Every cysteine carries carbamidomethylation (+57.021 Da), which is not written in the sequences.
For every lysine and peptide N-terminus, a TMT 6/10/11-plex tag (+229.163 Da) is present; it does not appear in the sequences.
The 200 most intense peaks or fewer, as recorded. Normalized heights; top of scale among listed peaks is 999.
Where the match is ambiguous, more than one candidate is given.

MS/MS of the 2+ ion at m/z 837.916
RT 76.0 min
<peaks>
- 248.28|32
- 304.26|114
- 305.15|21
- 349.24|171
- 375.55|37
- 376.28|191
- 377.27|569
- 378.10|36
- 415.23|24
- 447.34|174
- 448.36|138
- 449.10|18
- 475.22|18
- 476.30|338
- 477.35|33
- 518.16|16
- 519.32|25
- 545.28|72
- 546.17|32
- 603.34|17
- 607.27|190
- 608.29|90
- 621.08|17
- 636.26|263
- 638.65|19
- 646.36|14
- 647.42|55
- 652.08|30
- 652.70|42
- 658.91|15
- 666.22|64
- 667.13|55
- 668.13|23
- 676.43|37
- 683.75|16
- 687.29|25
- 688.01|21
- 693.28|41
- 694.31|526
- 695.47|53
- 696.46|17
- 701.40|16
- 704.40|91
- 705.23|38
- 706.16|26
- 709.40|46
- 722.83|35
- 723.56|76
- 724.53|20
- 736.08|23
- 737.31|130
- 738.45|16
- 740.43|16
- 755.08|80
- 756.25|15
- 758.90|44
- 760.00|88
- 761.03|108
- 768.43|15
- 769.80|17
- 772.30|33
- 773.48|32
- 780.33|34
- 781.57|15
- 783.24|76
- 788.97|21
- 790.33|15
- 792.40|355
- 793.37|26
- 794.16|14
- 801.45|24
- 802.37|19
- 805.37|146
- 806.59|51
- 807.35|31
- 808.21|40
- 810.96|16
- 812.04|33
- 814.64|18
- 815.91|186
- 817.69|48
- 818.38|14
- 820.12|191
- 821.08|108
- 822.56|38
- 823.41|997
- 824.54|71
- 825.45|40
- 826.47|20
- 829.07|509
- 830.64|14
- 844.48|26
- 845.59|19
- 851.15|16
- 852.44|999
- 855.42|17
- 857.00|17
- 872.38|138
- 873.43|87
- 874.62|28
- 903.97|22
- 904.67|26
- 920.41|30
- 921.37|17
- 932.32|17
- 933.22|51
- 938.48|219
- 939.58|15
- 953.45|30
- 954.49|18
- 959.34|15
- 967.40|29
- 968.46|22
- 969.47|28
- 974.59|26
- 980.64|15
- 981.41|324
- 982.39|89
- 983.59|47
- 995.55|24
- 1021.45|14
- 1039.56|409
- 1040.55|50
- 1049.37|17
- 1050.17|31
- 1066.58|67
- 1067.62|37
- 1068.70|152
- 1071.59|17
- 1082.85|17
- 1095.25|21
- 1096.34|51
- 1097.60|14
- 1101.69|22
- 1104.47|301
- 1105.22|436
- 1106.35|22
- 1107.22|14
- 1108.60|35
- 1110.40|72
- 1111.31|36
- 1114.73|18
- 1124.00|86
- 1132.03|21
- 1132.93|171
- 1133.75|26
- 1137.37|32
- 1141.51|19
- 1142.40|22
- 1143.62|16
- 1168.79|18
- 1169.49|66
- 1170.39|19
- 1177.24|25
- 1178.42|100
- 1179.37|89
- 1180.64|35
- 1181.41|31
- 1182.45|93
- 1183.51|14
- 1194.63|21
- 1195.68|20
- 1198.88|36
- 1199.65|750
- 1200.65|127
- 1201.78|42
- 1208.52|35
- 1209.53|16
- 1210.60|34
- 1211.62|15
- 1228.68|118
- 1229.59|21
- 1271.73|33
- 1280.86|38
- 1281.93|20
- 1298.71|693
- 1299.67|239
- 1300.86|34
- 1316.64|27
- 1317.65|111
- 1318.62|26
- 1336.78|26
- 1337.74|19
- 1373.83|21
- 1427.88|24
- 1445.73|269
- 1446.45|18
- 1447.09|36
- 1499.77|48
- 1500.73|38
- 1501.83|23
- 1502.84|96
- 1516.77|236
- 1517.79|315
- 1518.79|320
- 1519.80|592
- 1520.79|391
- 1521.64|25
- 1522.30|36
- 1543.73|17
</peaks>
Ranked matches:
  FVCTDESCAK 0.99
Monoisotopic mass: 1673.8159 Da
Share of listed intensity explained: 48%
Backbone bonds with an ion: 9 of 9
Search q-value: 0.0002
Protein: Zinc finger protein (PAPYR_7036, A0ABQ8UDX1)
Organism: Paratrimastix pyriformis
Observed mass: 1673.817 Da
Order not fixed by the main ion series: none
Assignments:
- y(1), 376.28
- y(2), 447.34
- y(3), 607.27
- y(4), 694.31
- y(5), 823.41
- y(6), 938.48
- y(7), 1039.56
- y(8), 1199.65
- y(9), 1298.71
- b(1), 377.27
- b(2), 476.30
- b(3), 636.26
- b(4), 737.31
- b(5), 852.44
- b(6), 981.41
- b(7), 1068.70
- b(8), 1228.68
- y(4)-H2O, 676.43
- y(5)-H2O, 805.37
- y(6)-H2O, 920.41
- y(8)-NH3, 1182.45
- b(8)-H2O, 1210.60
- a(1), 349.24
- a(4), 709.40
- p-H2O++, 829.07
- b(1) 13C, 378.10
- b(2) 13C, 477.35
- y(4) 13C, 695.47
- b(4) 13C, 738.45
- y(5) 13C, 824.54
- y(6)-H2O 13C, 921.37
- y(6) 13C, 939.58
- b(6) 13C, 982.39
- y(8)-NH3 13C, 1183.51
- y(8) 13C, 1200.65
- b(8)-H2O 13C, 1211.62
- b(8) 13C, 1229.59

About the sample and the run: The sample originates from Paratrimastix pyriformis. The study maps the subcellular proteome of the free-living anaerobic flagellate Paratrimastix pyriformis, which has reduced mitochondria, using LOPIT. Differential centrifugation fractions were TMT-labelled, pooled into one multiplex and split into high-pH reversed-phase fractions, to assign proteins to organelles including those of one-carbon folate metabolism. The sample: material: cells; tmt channels: differential centrifugation subcellular fractions (LOPIT). The protease here was trypsin. Recorded with CID fragmentation (instrument: Orbitrap Fusion). Low-resolution MS/MS; allow 0.5 m/z on fragment masses.